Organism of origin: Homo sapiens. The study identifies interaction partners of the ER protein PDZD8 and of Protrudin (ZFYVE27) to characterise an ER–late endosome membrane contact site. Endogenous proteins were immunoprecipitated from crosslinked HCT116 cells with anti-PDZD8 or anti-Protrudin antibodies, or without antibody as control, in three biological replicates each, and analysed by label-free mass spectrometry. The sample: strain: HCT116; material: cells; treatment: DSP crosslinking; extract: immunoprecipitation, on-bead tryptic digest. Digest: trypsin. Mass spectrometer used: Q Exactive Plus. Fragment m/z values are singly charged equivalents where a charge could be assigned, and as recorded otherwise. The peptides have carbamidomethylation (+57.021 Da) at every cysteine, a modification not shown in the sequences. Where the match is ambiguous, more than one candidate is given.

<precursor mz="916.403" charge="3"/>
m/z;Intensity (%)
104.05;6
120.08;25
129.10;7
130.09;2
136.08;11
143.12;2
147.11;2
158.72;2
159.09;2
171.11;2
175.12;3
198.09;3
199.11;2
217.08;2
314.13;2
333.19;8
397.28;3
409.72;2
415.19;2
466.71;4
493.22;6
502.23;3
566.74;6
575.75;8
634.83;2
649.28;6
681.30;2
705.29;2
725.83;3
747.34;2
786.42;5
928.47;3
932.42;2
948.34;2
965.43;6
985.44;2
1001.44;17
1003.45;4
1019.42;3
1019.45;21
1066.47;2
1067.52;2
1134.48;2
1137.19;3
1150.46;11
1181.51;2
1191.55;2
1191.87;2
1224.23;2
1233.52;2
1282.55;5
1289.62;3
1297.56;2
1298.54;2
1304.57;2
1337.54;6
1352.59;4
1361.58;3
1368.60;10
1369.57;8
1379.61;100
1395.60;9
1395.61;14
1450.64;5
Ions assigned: no ion series assigned
Proposed sequence: unknown
Observed mass: 2746.187 Da